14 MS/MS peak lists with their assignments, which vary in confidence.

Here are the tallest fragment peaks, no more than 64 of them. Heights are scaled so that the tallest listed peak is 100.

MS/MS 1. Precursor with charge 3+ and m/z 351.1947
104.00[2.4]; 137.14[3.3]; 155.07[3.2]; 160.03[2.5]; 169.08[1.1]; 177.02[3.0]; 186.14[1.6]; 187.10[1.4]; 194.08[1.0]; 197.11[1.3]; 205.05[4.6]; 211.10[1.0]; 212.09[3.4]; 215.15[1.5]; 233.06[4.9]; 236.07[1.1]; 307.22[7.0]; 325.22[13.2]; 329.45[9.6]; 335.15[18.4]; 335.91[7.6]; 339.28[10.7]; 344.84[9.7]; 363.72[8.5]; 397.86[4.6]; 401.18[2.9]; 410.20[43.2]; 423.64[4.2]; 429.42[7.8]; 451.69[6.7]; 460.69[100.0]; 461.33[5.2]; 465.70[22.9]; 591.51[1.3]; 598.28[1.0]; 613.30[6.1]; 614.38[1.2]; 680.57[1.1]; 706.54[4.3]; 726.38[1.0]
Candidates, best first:
* MTIDHVSIK(+8) (99%)
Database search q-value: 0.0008
Organism: Staphylococcus aureus
Measured neutral mass: 1050.562 Da
Fragment matches: [(137.14, "y_1-H2O"), (155.07, "y_1"), (205.05, "a_2"), (233.06, "b_2"), (344.84, "y_6-H2O^2"), (410.20, "y_7^2"), (460.69, "y_8^2"), (461.33, "b_4"), (598.28, "b_5"), (706.54, "y_6")]

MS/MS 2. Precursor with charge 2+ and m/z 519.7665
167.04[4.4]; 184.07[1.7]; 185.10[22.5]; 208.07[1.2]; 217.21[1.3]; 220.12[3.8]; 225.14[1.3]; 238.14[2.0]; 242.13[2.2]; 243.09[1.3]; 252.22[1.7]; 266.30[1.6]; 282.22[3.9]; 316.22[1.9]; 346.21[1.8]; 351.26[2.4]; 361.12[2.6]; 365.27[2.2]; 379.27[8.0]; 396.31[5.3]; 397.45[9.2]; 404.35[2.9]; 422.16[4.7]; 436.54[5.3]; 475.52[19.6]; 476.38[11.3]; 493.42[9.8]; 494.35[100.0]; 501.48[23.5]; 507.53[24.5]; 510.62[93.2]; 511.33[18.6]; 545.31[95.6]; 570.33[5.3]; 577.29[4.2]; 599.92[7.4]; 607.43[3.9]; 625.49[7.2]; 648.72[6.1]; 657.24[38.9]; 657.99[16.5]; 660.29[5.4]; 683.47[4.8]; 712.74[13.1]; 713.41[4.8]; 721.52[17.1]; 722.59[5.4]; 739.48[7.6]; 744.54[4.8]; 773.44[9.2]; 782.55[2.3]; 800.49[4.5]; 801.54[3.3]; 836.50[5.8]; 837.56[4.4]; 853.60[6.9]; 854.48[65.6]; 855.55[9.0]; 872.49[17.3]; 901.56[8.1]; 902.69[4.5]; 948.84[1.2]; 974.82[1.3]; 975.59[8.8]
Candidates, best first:
* R(+10)VLDMNDR(+10) (99%)
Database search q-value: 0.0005
Organism: Staphylococcus aureus
Measured neutral mass: 1037.518 Da
Fragment matches: [(185.10, "y_1"), (266.30, "b_2"), (282.22, "y_2-H2O"), (351.26, "a_3"), (379.27, "b_3"), (396.31, "y_3-H2O"), (494.35, "b_4"), (510.62, "prec-H2O^2"), (545.31, "y_4"), (607.43, "b_5-H2O"), (625.49, "b_5"), (660.29, "y_5"), (721.52, "b_6-H2O"), (722.59, "b_6-H2O M+1"), (739.48, "b_6"), (773.44, "y_6"), (836.50, "b_7-H2O"), (854.48, "b_7"), (855.55, "b_7 M+1"), (872.49, "y_7")]

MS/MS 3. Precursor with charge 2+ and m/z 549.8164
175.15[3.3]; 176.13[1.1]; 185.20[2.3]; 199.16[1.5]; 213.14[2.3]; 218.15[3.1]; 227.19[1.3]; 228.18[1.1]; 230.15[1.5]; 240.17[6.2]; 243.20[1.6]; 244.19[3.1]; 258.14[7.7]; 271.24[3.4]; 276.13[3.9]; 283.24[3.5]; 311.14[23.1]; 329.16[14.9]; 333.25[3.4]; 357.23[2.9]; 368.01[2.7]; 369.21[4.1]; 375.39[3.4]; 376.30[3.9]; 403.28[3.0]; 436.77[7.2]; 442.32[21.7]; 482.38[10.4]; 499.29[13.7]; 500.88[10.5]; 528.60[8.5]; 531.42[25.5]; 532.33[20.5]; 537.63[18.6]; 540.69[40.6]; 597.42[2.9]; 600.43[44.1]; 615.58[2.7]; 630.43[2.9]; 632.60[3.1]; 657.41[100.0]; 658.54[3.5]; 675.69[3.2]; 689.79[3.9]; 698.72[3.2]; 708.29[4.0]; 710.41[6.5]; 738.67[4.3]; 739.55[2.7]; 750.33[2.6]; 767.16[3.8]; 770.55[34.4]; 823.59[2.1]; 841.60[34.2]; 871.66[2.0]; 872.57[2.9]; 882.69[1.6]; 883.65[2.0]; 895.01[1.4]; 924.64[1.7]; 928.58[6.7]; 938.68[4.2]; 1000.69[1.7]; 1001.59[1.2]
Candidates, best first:
* (cam)-LSALGPGGLTR (85%)
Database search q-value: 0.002
Organism: Staphylococcus aureus
Measured neutral mass: 1097.618 Da
Fragment matches: [(175.15, "y_1"), (230.15, "a_2"), (240.17, "b_2-H2O"), (276.13, "y_2"), (311.14, "b_3-H2O"), (329.16, "b_3"), (442.32, "b_4"), (499.29, "b_5"), (540.69, "prec-H2O^2"), (600.43, "y_6"), (657.41, "y_7"), (658.54, "y_7 M+1"), (710.41, "b_8"), (770.55, "y_8"), (841.60, "y_9"), (924.64, "b_10"), (928.58, "y_10")]

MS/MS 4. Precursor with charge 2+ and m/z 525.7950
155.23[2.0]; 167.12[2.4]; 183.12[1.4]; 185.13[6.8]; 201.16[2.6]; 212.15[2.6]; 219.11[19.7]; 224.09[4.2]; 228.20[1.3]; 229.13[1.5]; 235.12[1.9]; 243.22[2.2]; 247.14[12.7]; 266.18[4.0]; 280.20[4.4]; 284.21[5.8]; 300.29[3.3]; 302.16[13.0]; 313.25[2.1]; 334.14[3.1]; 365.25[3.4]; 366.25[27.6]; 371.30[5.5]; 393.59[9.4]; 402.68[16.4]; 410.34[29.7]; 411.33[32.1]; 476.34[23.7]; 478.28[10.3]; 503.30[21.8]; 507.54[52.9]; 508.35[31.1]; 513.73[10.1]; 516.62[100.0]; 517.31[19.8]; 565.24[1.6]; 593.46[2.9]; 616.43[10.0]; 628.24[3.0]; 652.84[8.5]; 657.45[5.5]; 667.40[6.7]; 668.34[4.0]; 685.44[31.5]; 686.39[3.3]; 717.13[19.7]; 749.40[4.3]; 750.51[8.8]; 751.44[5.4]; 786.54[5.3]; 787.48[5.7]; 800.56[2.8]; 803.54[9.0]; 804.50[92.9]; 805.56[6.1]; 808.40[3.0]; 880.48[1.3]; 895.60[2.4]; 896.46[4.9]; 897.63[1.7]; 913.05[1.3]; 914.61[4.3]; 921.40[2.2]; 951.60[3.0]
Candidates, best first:
* VFSTLHPNK(+8) (99%)
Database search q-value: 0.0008
Organism: Staphylococcus aureus
Measured neutral mass: 1049.575 Da
Fragment matches: [(155.23, "y_1"), (219.11, "a_2"), (229.13, "b_2-H2O"), (247.14, "b_2"), (334.14, "b_3"), (366.25, "y_3"), (402.68, "y_7^2"), (476.34, "y_8^2"), (503.30, "y_4"), (516.62, "prec-H2O^2"), (616.43, "y_5"), (657.45, "a_6"), (667.40, "b_6-H2O"), (685.44, "b_6"), (686.39, "b_6 M+1"), (786.54, "y_7-H2O"), (787.48, "y_7-NH3"), (804.50, "y_7"), (805.56, "y_7 M+1"), (896.46, "b_8"), (897.63, "b_8 M+1"), (951.60, "y_8")]

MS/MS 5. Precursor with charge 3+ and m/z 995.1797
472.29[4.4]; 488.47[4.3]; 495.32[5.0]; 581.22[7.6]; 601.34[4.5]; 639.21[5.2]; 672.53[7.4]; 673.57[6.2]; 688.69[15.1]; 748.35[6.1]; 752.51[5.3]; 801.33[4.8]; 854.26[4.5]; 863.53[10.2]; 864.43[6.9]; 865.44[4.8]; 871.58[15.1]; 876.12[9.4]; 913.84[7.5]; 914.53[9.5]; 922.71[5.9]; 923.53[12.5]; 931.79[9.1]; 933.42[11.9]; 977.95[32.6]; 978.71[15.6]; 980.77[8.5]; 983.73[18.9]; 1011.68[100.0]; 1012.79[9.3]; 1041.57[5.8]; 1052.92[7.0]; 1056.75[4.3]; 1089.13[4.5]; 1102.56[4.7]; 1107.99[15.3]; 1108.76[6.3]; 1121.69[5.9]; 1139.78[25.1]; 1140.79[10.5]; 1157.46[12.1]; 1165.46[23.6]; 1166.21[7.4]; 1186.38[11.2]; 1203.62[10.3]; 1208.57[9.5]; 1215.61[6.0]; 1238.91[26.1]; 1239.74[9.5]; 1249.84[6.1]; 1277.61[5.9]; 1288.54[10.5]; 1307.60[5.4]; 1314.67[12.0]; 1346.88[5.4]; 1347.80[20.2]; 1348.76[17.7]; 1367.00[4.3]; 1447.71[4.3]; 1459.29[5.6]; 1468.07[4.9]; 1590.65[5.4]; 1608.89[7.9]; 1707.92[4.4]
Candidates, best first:
* ELEK(+8)FDTFTNFLDVHQPELAIVFGR(+10) (99%)
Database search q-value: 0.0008
Organism: Staphylococcus aureus
Measured neutral mass: 2982.517 Da
Fragment matches: [(488.47, "y_4"), (601.34, "y_5"), (639.21, "y_11^2"), (672.53, "y_6"), (688.69, "y_12^2"), (752.51, "b_6-H2O"), (871.58, "b_7"), (876.12, "y_15^2"), (914.53, "y_8"), (933.42, "y_16^2"), (977.95, "b_16-H2O^2"), (983.73, "y_17^2"), (1011.68, "y_9"), (1012.79, "y_9 M+1"), (1102.56, "b_9-NH3"), (1107.99, "y_19^2"), (1121.69, "y_10-H2O"), (1139.78, "y_10"), (1140.79, "y_10 M+1"), (1165.46, "y_20^2"), (1215.61, "b_10-H2O"), (1238.91, "y_21^2"), (1608.89, "b_13"), (1707.92, "b_14")]

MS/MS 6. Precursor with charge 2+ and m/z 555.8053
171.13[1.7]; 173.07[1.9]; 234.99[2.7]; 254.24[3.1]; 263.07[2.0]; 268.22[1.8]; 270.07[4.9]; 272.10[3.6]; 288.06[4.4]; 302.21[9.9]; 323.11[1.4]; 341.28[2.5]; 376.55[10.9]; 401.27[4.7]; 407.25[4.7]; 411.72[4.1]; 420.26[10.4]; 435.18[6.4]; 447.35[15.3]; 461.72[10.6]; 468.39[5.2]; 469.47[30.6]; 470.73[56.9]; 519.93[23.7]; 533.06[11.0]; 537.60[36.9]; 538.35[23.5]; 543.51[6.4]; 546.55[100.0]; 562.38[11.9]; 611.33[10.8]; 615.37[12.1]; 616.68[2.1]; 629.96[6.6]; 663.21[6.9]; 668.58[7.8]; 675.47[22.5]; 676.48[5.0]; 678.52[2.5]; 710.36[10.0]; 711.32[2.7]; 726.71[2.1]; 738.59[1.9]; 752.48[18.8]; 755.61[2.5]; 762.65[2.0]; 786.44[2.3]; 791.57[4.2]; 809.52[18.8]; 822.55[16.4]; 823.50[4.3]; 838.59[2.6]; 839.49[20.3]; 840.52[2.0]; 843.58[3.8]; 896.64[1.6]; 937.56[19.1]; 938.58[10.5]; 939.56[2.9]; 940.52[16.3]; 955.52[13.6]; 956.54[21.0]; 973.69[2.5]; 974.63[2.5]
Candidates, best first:
* GLTSHDVVFK(+8) (99%)
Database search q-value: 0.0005
Organism: Staphylococcus aureus
Measured neutral mass: 1109.596 Da
Fragment matches: [(171.13, "b_2"), (254.24, "b_3-H2O"), (272.10, "b_3"), (302.21, "y_2"), (341.28, "b_4-H2O"), (401.27, "y_3"), (420.26, "y_7^2"), (468.39, "a_5"), (470.73, "y_8^2"), (546.55, "prec-H2O^2"), (611.33, "b_6"), (615.37, "y_5"), (710.36, "b_7"), (711.32, "b_7 M+1"), (752.48, "y_6"), (791.57, "b_8-H2O"), (809.52, "b_8"), (822.55, "y_7-NH3"), (823.50, "y_7-NH3 M+1"), (839.49, "y_7"), (840.52, "y_7 M+1"), (940.52, "y_8"), (956.54, "b_9")]

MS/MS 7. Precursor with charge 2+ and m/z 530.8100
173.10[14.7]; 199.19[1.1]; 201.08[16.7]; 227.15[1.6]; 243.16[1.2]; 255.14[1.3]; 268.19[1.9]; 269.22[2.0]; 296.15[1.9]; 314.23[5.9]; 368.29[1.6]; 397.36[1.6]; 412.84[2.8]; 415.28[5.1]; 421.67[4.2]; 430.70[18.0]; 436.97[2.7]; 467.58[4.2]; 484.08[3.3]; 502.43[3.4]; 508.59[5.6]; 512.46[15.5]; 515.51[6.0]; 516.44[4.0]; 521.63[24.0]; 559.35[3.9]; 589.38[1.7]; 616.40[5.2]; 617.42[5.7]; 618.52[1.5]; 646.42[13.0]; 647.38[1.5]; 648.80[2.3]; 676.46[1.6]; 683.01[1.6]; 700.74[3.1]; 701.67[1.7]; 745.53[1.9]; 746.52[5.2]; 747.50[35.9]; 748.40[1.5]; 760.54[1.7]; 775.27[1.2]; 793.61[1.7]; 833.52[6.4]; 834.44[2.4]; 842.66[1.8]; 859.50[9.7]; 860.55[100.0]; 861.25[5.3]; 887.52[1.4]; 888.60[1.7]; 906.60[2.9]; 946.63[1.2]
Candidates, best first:
* TVITSSGFIK(+8) (99%)
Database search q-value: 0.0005
Organism: Staphylococcus aureus
Measured neutral mass: 1059.605 Da
Fragment matches: [(173.10, "a_2"), (201.08, "b_2"), (314.23, "b_3"), (430.70, "y_8^2"), (502.43, "b_5"), (521.63, "prec-H2O^2"), (559.35, "y_5"), (589.38, "b_6"), (646.42, "y_6 or b_7"), (747.50, "y_7"), (748.40, "y_7 M+1"), (860.55, "y_8"), (906.60, "b_9")]

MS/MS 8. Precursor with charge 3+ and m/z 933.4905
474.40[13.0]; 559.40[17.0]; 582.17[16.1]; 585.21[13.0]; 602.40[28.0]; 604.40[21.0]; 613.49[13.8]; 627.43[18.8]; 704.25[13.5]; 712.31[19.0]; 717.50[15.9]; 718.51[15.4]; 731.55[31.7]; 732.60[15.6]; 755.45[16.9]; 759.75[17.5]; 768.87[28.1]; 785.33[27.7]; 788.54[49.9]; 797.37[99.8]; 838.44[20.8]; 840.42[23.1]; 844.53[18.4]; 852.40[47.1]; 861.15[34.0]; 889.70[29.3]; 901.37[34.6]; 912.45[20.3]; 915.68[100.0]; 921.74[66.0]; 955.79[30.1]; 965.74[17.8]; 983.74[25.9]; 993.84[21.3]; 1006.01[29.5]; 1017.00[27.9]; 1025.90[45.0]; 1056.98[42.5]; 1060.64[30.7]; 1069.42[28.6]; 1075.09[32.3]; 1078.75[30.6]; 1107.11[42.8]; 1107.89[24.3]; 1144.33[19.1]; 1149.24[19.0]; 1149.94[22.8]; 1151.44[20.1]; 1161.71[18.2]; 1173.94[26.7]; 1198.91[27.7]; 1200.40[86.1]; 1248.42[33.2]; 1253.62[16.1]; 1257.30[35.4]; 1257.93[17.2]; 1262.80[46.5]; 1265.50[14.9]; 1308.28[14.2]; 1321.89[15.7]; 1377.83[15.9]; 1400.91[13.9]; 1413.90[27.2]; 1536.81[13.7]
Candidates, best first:
* (+26)-VNDQTNVPVIFGILTTESIEQAVER (35%)
Measured neutral mass: 2797.450 Da
Fragment matches: [(474.40, "y_4"), (602.40, "y_5"), (731.55, "y_6"), (732.60, "y_6 M+1"), (768.87, "b_14^2"), (797.37, "b_7"), (844.53, "y_7"), (861.15, "b_16-H2O^2"), (1025.90, "b_19-H2O^2"), (1060.64, "y_9"), (1161.71, "y_10"), (1198.91, "b_22^2"), (1248.42, "b_23^2"), (1253.62, "b_11"), (1262.80, "y_11"), (1536.81, "b_14")]

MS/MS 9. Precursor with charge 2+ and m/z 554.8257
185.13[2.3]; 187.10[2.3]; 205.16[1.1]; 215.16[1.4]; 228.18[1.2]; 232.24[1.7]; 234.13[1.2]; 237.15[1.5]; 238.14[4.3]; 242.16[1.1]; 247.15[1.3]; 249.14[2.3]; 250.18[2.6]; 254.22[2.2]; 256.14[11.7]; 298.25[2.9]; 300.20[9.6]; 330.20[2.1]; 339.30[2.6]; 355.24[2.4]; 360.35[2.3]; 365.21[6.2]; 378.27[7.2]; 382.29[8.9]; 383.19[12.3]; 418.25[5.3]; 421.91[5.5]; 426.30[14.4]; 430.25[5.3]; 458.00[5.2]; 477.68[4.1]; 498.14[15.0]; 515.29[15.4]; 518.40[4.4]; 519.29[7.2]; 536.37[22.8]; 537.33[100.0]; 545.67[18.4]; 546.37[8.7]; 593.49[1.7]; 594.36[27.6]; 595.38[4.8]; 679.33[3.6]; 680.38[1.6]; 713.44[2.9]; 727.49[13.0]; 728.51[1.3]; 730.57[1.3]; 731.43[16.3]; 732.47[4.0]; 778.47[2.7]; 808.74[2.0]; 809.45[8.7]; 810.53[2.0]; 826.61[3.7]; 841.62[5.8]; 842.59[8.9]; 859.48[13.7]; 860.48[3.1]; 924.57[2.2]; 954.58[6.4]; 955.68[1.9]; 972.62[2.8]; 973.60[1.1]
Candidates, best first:
* IK(+8)QHPDVQK(+8) (99%)
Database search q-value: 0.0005
Organism: Staphylococcus aureus
Measured neutral mass: 1107.637 Da
Fragment matches: [(232.24, "b_2-H2O"), (250.18, "b_2"), (360.35, "b_3-H2O"), (365.21, "y_3-NH3"), (378.27, "b_3"), (382.29, "y_3"), (430.25, "y_7^2"), (515.29, "b_4"), (545.67, "prec-H2O^2"), (594.36, "y_5"), (713.44, "y_6-H2O"), (727.49, "b_6"), (728.51, "b_6 M+1"), (731.43, "y_6"), (732.47, "y_6 M+1"), (809.45, "b_7-NH3"), (810.53, "b_7-NH3 M+1"), (826.61, "b_7"), (859.48, "y_7"), (860.48, "y_7 M+1"), (954.58, "b_8"), (955.68, "b_8 M+1")]

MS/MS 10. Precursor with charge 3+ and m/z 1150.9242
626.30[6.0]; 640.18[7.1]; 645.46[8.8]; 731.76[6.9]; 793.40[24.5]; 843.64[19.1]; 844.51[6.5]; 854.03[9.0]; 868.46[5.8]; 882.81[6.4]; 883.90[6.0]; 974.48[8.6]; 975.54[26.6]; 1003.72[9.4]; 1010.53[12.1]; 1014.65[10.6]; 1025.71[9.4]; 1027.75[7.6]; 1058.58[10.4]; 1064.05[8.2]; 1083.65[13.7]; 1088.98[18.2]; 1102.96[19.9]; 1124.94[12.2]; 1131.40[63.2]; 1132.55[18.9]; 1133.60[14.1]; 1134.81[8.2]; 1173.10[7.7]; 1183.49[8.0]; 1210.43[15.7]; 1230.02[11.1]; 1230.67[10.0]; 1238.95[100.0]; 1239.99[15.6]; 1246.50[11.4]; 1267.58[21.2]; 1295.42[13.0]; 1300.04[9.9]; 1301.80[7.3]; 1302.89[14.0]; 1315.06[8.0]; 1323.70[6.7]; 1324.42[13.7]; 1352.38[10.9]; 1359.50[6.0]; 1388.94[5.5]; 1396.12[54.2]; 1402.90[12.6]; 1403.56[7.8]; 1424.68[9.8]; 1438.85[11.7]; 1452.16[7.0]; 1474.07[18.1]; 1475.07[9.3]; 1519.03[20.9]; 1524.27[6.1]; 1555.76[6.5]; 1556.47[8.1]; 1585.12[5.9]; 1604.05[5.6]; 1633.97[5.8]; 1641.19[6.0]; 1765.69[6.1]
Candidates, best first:
* VAGNYAASLLAQTNANKLGYDQVLWLDGVEQ(deam)K (45%)
* VAGNYAASLLAQTNANKLGYDQ(deam)VLWLDGVEQK (5%)
Positional isomers that this scan does not fully resolve.
Measured neutral mass: 3449.751 Da
Fragment matches, assuming the first: [(975.54, "y_8"), (1003.72, "y_17^2"), (1173.10, "b_23-H2O^2"), (1210.43, "y_21^2"), (1238.95, "b_24^2"), (1246.50, "y_22^2"), (1302.89, "y_23^2"), (1359.50, "y_24^2"), (1402.90, "y_25^2"), (1474.07, "y_27^2 or b_28^2"), (1524.27, "b_29^2"), (1555.76, "y_28^2"), (1641.19, "y_30^2")]

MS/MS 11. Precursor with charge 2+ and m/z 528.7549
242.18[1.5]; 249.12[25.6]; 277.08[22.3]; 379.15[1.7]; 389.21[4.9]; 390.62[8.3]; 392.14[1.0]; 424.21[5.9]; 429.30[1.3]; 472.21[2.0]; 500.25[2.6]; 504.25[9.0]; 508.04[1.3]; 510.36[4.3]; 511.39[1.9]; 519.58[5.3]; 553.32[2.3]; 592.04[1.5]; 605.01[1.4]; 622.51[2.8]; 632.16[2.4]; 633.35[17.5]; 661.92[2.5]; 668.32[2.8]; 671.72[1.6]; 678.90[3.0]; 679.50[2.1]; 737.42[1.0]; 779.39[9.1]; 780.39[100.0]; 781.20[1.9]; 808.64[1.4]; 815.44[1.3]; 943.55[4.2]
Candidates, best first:
* LYFEDFGR(+10) (99%)
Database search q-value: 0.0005
Organism: Staphylococcus aureus
Measured neutral mass: 1055.495 Da
Fragment matches: [(242.18, "y_2"), (249.12, "a_2"), (277.08, "b_2"), (389.21, "y_3"), (390.62, "y_6^2"), (424.21, "b_3"), (472.21, "y_7^2"), (504.25, "y_4"), (553.32, "b_4"), (633.35, "y_5"), (668.32, "b_5"), (780.39, "y_6"), (781.20, "y_6 M+1"), (943.55, "y_7")]

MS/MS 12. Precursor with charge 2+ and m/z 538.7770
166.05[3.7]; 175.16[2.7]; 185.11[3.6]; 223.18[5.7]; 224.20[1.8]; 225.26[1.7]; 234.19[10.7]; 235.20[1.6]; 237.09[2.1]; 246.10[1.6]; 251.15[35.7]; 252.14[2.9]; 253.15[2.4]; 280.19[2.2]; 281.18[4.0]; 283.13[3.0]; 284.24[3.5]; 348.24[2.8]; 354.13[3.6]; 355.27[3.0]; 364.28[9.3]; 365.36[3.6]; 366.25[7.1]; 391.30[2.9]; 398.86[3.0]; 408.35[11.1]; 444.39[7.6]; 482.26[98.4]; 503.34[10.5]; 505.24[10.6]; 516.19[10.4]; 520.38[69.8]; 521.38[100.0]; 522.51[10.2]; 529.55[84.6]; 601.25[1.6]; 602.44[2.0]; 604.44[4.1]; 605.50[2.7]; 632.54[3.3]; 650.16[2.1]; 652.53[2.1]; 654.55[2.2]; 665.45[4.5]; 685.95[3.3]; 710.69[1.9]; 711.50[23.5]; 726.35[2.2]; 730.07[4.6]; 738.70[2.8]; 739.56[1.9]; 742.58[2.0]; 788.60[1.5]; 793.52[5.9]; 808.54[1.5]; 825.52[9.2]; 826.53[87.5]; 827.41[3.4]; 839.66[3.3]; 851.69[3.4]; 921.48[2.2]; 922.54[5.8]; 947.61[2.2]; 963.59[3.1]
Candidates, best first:
* IHDGELQEK(+8) (99%)
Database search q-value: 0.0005
Organism: Staphylococcus aureus
Measured neutral mass: 1075.539 Da
Fragment matches: [(223.18, "a_2"), (234.19, "b_2-NH3"), (251.15, "b_2"), (284.24, "y_2"), (348.24, "b_3-H2O"), (366.25, "b_3"), (482.26, "y_8^2"), (529.55, "prec-H2O^2"), (654.55, "y_5"), (665.45, "b_6"), (711.50, "y_6"), (793.52, "b_7"), (808.54, "y_7-H2O"), (826.53, "y_7"), (827.41, "y_7 M+1"), (922.54, "b_8"), (963.59, "y_8")]

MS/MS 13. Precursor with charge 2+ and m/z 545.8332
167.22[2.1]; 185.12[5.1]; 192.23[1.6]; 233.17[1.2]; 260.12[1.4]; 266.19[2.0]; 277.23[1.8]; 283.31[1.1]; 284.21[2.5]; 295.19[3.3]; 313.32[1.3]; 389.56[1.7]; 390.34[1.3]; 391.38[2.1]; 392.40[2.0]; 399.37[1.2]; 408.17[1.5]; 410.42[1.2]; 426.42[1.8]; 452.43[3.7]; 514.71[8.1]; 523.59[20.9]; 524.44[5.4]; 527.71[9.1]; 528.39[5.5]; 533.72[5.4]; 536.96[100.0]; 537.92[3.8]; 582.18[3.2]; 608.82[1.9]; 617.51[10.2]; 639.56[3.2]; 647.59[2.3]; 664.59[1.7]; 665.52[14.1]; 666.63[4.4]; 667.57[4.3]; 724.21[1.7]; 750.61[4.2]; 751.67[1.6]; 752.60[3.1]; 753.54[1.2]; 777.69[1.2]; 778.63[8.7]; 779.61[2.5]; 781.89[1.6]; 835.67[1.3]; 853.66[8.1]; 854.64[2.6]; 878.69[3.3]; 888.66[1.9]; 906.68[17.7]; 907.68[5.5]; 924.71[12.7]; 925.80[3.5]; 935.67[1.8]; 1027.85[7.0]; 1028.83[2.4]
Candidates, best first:
* R(+10)ATLVNLQR(+10) (99%)
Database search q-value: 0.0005
Organism: Staphylococcus aureus
Measured neutral mass: 1089.652 Da
Fragment matches: [(167.22, "y_1-H2O"), (185.12, "y_1"), (313.32, "y_2"), (426.42, "y_3"), (452.43, "b_4"), (536.96, "prec-H2O^2"), (639.56, "y_5"), (647.59, "b_6-H2O"), (665.52, "b_6"), (666.63, "b_6 M+1"), (750.61, "a_7"), (752.60, "y_6"), (753.54, "y_6 M+1"), (778.63, "b_7"), (779.61, "b_7 M+1"), (853.66, "y_7"), (854.64, "y_7 M+1"), (878.69, "a_8"), (906.68, "b_8"), (924.71, "y_8"), (925.80, "y_8 M+1")]

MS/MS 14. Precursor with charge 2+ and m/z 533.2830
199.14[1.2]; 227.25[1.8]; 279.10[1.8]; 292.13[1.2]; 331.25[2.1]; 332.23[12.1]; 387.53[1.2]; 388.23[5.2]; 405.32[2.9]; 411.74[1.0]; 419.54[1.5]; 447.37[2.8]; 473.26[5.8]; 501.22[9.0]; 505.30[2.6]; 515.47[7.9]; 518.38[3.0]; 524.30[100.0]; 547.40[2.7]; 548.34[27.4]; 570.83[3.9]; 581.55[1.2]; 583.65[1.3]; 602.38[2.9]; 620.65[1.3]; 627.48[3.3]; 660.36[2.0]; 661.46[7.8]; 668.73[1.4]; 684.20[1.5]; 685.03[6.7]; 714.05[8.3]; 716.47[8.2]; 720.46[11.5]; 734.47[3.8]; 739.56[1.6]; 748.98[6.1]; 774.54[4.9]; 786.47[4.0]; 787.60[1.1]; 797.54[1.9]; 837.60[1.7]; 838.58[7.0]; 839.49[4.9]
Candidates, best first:
* QYLITDFR(+10) (99%)
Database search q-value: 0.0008
Organism: Staphylococcus aureus
Measured neutral mass: 1064.551 Da
Fragment matches: [(331.25, "y_5^2"), (332.23, "y_2"), (388.23, "b_3-NH3"), (405.32, "b_3"), (447.37, "y_3"), (501.22, "b_4-NH3"), (518.38, "b_4"), (524.30, "prec-H2O^2"), (548.34, "y_4"), (602.38, "b_5-NH3"), (661.46, "y_5"), (716.47, "b_6-H2O"), (734.47, "b_6"), (774.54, "y_6")]

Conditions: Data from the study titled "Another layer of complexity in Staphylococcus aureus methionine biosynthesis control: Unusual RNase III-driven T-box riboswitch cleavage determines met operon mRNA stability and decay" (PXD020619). The material is from Staphylococcus aureus subsp. aureus str. Newman. Protein cleavage by trypsin. The fragment scans are low resolution (about ±0.5 m/z).